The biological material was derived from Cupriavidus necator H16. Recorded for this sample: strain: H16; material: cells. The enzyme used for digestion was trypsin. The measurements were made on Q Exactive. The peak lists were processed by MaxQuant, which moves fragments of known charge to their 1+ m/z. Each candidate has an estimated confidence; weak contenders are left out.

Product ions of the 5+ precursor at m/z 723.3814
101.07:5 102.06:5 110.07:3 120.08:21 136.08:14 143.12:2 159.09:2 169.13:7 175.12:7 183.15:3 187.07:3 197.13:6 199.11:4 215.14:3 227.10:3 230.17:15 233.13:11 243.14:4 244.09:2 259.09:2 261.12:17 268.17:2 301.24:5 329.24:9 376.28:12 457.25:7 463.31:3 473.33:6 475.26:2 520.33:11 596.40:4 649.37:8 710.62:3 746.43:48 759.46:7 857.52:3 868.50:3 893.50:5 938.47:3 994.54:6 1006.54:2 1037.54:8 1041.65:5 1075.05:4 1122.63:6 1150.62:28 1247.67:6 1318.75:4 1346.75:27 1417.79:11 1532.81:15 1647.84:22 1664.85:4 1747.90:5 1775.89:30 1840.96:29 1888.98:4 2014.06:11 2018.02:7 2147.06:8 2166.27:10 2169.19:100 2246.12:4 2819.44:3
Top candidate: (tmt)-FRDQFNLPVADDQLEEVPYITFPEGSK(tmt)
Confidence: toss-up, 50%
Runners-up: (tmt)-FRDQFNIPVADDQLEEVPYITFPEGSK(tmt) - toss-up, 50%
I/L variants: identical fragment masses.
Fragment ions (top candidate): immonium Q = 101.07; immonium E = 102.06; immonium F = 120.08; immonium Y = 136.08; int PV-28 = 169.13; int AD = 187.07; int PV = 197.13; int PE-28 = 199.11; int IT = 215.14; int PE = 227.10; cleaved tag = 230.17; int PY-28 = 233.13; int LE = 243.14; int DQ = 244.09; int EE = 259.09; int PY = 261.12; int PVA = 268.17; y1 = 376.28; y2 = 463.31; int PYIT = 475.26; y3 = 520.33; y4 = 649.37; y5 = 746.43; y6 = 893.50; y7 = 994.54; b6 = 1037.54; a7 = 1122.63; b7 = 1150.62; b8 = 1247.67; a9 = 1318.75; b9 = 1346.75; b10 = 1417.79; b11 = 1532.81; b12 = 1647.84; a13 = 1747.90; b13 = 1775.89; b14 = 1888.98; b15 = 2018.02; b16 = 2147.06; b17 = 2246.12; y23-18 = 2819.44